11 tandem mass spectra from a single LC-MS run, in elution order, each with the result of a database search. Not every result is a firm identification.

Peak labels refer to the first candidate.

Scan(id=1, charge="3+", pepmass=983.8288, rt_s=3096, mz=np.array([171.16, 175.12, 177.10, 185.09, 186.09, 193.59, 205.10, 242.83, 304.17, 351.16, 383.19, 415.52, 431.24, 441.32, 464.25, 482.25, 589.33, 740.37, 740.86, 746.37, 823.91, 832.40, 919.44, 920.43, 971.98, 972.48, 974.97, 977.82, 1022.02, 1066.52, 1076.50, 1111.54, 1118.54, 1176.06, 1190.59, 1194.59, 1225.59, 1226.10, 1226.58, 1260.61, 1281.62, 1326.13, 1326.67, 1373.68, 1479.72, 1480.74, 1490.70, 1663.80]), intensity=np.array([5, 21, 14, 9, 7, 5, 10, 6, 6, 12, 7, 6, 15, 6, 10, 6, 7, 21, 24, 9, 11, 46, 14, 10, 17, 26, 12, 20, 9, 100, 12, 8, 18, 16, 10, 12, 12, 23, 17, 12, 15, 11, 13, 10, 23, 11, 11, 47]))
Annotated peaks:
- 175.12: y1
- 431.24: y4
- 746.37: y7
- 1076.50: y10
- 1260.61: y12
- 1373.68: y13
- 1663.80: y15
- 832.40: y15 2+
- 1226.10: y23 2+
- 1326.13: y25 2+
- 186.09: b2
- 823.91: y15-NH3 2+
- 977.82: precursor-H2O 3+
First choice: QGLSLVNGHVGHSHH(+15.99)LALNSELSDQAGR
Assignment confidence: outside chance
Lower-ranked matches: QGLSLVNGHVGHSH(+15.99)HLALNSELSDQAGR, outside chance; QGLSLVNGH(+15.99)VGHSHHLALNSELSDQAGR, outside chance; QGLSLVNGHVGH(+15.99)SHHLALNSELSDQAGR, outside chance

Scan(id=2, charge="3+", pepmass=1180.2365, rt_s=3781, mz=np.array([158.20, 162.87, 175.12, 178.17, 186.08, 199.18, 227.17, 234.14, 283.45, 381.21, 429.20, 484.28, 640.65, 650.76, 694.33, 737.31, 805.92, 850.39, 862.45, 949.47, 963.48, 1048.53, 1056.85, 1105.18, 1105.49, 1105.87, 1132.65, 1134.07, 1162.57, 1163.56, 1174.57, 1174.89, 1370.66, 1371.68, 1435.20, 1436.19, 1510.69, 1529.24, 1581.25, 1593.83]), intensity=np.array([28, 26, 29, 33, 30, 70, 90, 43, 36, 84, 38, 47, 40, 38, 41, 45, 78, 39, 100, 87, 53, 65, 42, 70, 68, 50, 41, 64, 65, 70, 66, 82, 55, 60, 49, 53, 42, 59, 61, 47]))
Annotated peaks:
- 234.14: y2
- 381.21: y3
- 963.48: y9
- 805.92: y14 2+
- 862.45: y15 2+
- 1134.07: y20 2+
- 1370.66: y24 2+
- 1435.20: y25 2+
- 227.17: b2
- 484.28: b4
- 1593.83: y14-NH3
- 199.18: a2
- 1174.57: precursor-NH3 3+
- 429.20: internal IEEG
First choice: LLEQWEKDDDIEEGDLPEHKRPSAP(+15.99)VDFSK
Assignment confidence: outside chance
Lower-ranked matches: LLEQWEKDDDIEEGDLPEHKRP(+15.99)SAPVDFSK, outside chance

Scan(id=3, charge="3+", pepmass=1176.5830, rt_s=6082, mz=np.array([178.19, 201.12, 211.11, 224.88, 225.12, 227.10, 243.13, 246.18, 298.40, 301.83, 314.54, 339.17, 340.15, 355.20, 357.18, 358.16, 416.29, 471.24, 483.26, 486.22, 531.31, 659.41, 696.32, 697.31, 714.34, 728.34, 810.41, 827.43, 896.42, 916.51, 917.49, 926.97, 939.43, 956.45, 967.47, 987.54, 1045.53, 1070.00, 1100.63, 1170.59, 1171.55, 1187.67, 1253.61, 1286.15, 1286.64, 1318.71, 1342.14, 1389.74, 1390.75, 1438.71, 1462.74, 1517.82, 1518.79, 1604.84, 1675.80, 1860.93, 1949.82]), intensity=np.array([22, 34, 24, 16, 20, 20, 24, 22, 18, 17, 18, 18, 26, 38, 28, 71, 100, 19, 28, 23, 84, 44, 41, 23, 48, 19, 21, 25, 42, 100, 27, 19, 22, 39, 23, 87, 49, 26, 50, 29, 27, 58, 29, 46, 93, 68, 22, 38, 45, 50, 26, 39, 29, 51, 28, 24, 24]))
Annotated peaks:
- 246.18: y2
- 416.29: y4
- 531.31: y5
- 659.41: y6
- 916.51: y9
- 987.54: y10
- 1100.63: y11
- 1187.67: y12
- 1318.71: y13
- 1389.74: y14
- 1517.82: y16
- 1604.84: y17
- 1860.93: y20
- 1286.15: y26 2+
- 358.16: b3
- 471.24: b4
- 714.34: b6
- 827.43: b7
- 956.45: b8
- 1438.71: b12
- 1342.14: y27-NH3 2+
- 1462.74: y29-H2O 2+
- 211.11: b2-H2O
- 340.15: b3-H2O
- 696.32: b6-H2O
- 697.31: b6-NH3
- 939.43: b8-NH3
- 201.12: a2
- 1170.59: precursor-NH3 3+
- 225.12: internal EL-H2O
- 227.10: internal EP
- 243.13: internal EL
- 339.17: internal ELN-H2O
- 355.20: internal PEK
- 357.18: internal ELN
- 483.26: internal PEKQ
- 486.22: internal ELNE
- 1390.75: y14 iso1
First choice: EVELNELEPEKQPMNAASGAAMSLAGAEKN(+0.98)GLVK isolated at M+1
Assignment confidence: probable
Lower-ranked matches: none
PTMs: deamidation on N30; Calculated mass: 3525.7331 Da

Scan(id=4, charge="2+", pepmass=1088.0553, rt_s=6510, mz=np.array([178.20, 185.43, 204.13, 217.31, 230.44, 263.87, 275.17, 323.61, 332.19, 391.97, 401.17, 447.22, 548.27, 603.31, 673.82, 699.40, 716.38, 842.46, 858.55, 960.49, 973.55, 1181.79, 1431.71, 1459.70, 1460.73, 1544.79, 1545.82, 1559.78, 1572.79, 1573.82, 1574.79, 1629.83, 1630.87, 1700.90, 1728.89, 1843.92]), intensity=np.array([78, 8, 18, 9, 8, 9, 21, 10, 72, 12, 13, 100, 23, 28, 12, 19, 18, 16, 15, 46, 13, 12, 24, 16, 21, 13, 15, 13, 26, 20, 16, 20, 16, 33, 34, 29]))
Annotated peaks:
- 204.13: y2
- 275.17: y3
- 332.19: y4
- 447.22: y5
- 603.31: y7
- 716.38: y8
- 699.40: b6
- 673.82: b12 2+
- 1459.70: b13
- 1572.79: b14
- 1629.83: b15
- 1728.89: b16
- 1843.92: b17
- 1700.90: a16
First choice: LC(+57.02)LGVRPGEC(+57.02)FGLLGVN(+0.98)GAGK
Assignment confidence: probable
Lower-ranked matches: none
PTMs: carbamidomethylation on C2, carbamidomethylation on C10 and deamidation on N17; Calculated mass: 2174.0976 Da

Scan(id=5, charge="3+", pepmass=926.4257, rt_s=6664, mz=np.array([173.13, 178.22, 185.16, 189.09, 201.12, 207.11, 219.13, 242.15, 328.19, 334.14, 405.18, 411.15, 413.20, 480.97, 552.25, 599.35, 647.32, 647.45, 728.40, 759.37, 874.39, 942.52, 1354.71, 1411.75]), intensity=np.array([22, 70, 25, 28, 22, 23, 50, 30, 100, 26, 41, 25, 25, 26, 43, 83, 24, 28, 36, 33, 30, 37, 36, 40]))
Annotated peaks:
- 219.13: y2
- 759.37: b7
- 874.39: b8
- 552.25: b11 2+
- 201.12: y2-H2O
First choice: DKEAMALDGTAYQGSSSTC(+57.02)ILQETSL isolated at M+1
Assignment confidence: uncertain
Lower-ranked matches: none

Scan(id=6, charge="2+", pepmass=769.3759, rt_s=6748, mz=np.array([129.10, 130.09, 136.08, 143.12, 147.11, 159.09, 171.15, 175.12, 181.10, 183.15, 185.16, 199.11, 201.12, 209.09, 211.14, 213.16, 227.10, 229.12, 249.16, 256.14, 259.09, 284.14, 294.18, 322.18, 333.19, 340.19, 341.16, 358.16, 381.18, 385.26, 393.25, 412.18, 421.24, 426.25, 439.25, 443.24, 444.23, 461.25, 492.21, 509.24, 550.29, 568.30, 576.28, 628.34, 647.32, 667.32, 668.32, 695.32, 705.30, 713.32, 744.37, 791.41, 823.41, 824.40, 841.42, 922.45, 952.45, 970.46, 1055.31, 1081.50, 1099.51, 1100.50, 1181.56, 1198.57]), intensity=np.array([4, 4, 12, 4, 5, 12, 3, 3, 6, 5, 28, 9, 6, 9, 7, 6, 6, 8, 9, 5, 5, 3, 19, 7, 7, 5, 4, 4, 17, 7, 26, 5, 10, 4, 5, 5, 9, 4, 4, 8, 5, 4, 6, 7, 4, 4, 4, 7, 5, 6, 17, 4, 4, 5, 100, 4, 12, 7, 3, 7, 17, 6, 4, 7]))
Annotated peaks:
- 147.11: y1
- 333.19: y2
- 461.25: y3
- 576.28: y4
- 647.32: y5
- 744.37: y6
- 841.42: y7
- 970.46: y8
- 1099.51: y9
- 1198.57: y10
- 227.10: b2
- 340.19: b3
- 439.25: b4
- 568.30: b5
- 129.10: y1-H2O
- 130.09: y1-NH3
- 443.24: y3-H2O
- 444.23: y3-NH3
- 823.41: y7-H2O
- 824.40: y7-NH3
- 952.45: y8-H2O
- 1081.50: y9-H2O
- 209.09: b2-H2O
- 322.18: b3-H2O
- 421.24: b4-H2O
- 550.29: b5-H2O
- 199.11: a2
- 183.15: internal PL-CO
- 185.16: internal LV-CO
- 201.12: internal VE-CO
- 211.14: internal PL
- 213.16: internal LV
- 229.12: internal VE
- 259.09: internal EE
- 358.16: internal VEE
- 381.18: internal PPAD
- 412.18: internal PADQ
- 509.24: internal PPADQ
- 695.32: internal PPADQW
- 159.09: W immonium
First choice: EPLVEEPPADQWK
Assignment confidence: secure
Lower-ranked matches: none
PTMs: none; Calculated mass: 1536.7460 Da

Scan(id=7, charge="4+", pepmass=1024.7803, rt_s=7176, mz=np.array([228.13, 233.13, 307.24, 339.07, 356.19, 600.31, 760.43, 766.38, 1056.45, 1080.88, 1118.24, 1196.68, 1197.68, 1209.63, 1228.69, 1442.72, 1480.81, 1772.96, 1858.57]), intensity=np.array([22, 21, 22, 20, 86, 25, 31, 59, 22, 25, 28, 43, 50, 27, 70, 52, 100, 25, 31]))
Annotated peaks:
- 766.38: y6
- 1442.72: y12
- 1209.63: y33 3+
- 228.13: b2
- 356.19: b3
- 1228.69: b10
- 760.43: b13 2+
- 1772.96: b16-H2O
First choice: LNQIFEITIRPPPSPSGTITAAYGQPQNHSIPVYEMK isolated at M+1
Assignment confidence: uncertain
Lower-ranked matches: none

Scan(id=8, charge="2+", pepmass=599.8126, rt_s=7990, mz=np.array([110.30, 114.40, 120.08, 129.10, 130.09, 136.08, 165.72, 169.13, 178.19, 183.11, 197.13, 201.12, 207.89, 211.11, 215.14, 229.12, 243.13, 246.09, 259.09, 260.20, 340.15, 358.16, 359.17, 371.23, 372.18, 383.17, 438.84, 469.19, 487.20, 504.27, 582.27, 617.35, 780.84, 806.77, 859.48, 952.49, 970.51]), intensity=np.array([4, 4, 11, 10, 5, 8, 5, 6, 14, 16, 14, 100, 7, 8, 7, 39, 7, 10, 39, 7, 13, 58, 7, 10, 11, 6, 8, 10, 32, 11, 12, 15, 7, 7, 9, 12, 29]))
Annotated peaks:
- 260.20: y2
- 504.27: y4
- 617.35: y5
- 859.48: y7
- 970.51: y8
- 229.12: b2
- 340.15: b3
- 469.19: b4
- 582.27: b5
- 129.10: y1-H2O
- 130.09: y1-NH3
- 371.23: y3-H2O
- 952.49: y8-H2O
- 211.11: b2-H2O
- 201.12: a2
- 215.14: internal EI-CO
- 243.13: internal EI
- 358.16: internal IDE
First choice: DIE(-18.01)EIIDELK
Assignment confidence: probable
Lower-ranked matches: DIEE(-18.01)IIDELK, outside chance
PTMs: dehydration on E3; Calculated mass: 1197.6129 Da

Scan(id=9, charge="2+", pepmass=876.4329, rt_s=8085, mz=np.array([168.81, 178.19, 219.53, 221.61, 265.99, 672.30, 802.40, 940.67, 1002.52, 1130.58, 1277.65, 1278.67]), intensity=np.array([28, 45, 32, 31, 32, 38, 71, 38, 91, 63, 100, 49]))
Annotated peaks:
- 802.40: y7
- 1002.52: y9
- 1130.58: y10
- 1277.65: y11
First choice: MTELFQSLADLN(+0.98)NVR
Assignment confidence: uncertain
Lower-ranked matches: MTELFQSLADLNN(+0.98)VR, outside chance

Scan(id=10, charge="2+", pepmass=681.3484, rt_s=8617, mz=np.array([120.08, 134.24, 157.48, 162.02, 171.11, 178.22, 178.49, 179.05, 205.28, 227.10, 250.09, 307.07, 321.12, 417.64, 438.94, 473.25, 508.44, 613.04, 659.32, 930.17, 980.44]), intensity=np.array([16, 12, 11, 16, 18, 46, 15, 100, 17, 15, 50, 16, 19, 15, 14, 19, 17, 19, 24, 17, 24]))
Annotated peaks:
- 179.05: y1
- 250.09: y2
- 321.12: y3
- 171.11: b2
- 227.10: internal PE
- 120.08: F immonium
First choice: VAVPEFVWLAAC(+57.02)
Assignment confidence: probable
Lower-ranked matches: none
PTMs: carbamidomethylation on C12; Calculated mass: 1360.6849 Da

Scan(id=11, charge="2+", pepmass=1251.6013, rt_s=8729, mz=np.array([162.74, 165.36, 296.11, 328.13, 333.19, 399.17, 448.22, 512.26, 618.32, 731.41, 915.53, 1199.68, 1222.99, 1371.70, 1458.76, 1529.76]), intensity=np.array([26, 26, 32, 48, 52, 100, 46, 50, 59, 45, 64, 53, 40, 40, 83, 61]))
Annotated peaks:
- 333.19: y3
- 448.22: y4
- 618.32: y6
- 731.41: y7
- 915.53: y9
- 1199.68: y12
- 1371.70: y14
- 1458.76: y15
- 1529.76: y16
- 328.13: b3
- 399.17: b4
- 512.26: b5
First choice: C(+39.99)LAALTEC(+57.02)AASGDGNILALAVDASR
Assignment confidence: favoured
Lower-ranked matches: none

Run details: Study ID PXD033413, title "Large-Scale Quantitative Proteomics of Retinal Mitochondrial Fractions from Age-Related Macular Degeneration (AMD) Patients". The specimen is from Homo sapiens. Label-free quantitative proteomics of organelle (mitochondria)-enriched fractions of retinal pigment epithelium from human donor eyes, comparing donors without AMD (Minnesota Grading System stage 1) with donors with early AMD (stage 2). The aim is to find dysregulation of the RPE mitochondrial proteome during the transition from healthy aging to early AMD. Proteins were digested with trypsin. The data come from Orbitrap Fusion Lumos.